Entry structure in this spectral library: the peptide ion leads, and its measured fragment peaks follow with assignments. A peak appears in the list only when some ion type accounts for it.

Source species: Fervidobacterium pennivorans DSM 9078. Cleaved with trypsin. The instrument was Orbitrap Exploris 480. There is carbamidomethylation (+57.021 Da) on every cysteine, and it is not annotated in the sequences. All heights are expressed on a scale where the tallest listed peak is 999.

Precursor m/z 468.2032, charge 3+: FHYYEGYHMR
	120.080 (371) [imm F]
	136.075 (999) [imm Y]
	158.091 (24) [y1-NH3]
	175.118 (205) [y1]
	222.112 (200) [y3 2+]
	257.138 (142) [a2]
	265.117 (46) [internal YE-CO]
	273.134 (79) [internal HY-CO]
	285.133 (311) [b2]
	293.112 (30) [internal YE]
	299.138 (237) [internal YY-CO]
	301.128 (92) [internal HY]
	303.644 (30) [y4 2+]
	306.158 (188) [y2]
	327.132 (49) [internal YY]
	332.154 (60) [y5 2+]
	358.149 (21) [internal GYH]
	387.670 (46) [y6-H2O 2+]
	396.675 (21) [y6 2+]
	419.180 (173) [y9 3+]
	426.190 (33) [y3-NH3]
	443.217 (231) [y3]
	448.196 (86) [b3]
	464.191 (24) [internal HYY]
	478.205 (54) [y7 2+]
	559.737 (27) [y8 2+]
	593.229 (18) [internal HYYE]
	606.278 (57) [y4]
	611.257 (19) [b4]
	663.297 (246) [y5]
	774.330 (47) [y6-H2O]
	792.341 (311) [y6]
	955.405 (179) [y7]
	1118.461 (27) [y8]
Estimated confidence: high, 99%